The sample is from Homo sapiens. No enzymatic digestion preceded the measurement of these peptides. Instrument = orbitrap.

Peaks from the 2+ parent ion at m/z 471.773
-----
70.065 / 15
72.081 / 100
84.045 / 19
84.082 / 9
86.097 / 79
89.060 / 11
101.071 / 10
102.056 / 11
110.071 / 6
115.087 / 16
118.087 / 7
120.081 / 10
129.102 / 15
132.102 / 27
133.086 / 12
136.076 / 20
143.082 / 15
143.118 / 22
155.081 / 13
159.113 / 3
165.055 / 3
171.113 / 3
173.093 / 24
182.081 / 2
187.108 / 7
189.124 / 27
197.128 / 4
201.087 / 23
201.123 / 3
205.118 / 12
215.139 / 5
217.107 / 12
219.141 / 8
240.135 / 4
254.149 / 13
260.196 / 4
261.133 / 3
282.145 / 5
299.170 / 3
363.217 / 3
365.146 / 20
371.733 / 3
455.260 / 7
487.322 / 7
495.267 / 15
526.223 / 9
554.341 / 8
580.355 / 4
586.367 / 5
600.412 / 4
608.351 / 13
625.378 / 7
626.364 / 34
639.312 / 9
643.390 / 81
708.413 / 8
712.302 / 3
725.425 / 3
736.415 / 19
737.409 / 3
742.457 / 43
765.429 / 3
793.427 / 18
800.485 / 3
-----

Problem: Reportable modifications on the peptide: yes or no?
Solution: None.

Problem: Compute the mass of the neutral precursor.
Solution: By the relation M = (m/z − 1.00728) × 2, M is 941.531 Da.

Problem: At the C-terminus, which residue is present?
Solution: Leucine or isoleucine (L/I)

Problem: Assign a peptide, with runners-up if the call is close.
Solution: EAVGRLQGL
Reliability: very high, 99%

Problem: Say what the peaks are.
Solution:
ion	m/z
immonium V	72.08
immonium E-H2O	84.05
immonium L/I	86.10
immonium Q	101.07
a1	102.06
y1	132.10
y2-H2O	171.11
a2	173.09
y2	189.12
b2	201.09
b3-H2O	282.15
y3-H2O	299.17
y7-NH3++	363.22
y7++	371.73
b5-H2O	495.27
y5	586.37
b6-H2O	608.35
b6	626.36
y6	643.39
y7-NH3	725.43
b7-H2O	736.42
y7	742.46
b8-H2O	793.43

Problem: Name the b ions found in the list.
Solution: b2 and b6.

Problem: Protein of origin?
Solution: Separin (ESPL1, Q14674), residues 1875 to 1883.